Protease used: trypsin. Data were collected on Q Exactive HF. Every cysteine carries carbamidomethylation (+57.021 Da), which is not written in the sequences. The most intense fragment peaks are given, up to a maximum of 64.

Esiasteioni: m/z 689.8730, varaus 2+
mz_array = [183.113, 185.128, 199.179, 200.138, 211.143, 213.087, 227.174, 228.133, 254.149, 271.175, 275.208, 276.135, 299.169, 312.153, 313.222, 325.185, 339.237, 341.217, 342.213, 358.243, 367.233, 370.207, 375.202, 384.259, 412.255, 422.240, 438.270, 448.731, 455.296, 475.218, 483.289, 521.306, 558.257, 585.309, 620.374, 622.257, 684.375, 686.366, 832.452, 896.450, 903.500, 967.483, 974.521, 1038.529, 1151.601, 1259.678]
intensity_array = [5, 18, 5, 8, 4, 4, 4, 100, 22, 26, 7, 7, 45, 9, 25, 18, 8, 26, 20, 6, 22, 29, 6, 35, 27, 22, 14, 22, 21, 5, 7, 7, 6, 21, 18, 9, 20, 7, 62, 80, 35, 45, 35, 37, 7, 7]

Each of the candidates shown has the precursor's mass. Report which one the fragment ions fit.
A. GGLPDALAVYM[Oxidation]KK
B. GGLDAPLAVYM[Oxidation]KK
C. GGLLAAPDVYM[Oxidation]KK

Option C. Series b and y, matched ions: 7 for A, 6 for B and 13 for C.

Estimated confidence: 99%
Ion assignments:
- int. LA, 185.128
- int. LL-CO, 199.179
- a3, 200.138
- int. PD, 213.087
- int. LL, 227.174
- b3, 228.133
- y2, 275.208
- int. M[Oxidation]K, 276.135
- int. PDV, 312.153
- a4, 313.222
- b4, 341.217
- y3-CH4SO, 358.243
- a5, 384.259
- b5, 412.255
- y3, 422.240
- y7^2, 448.731
- a6, 455.296
- int. PDVY, 475.218
- b6, 483.289
- y4-CH4SO, 521.306
- y4, 585.309
- y5-CH4SO, 620.374
- y5, 684.375
- y7-CH4SO, 832.452
- y7, 896.450
- y8, 967.483
- y9-CH4SO, 974.521
- y9, 1038.529
- y10, 1151.601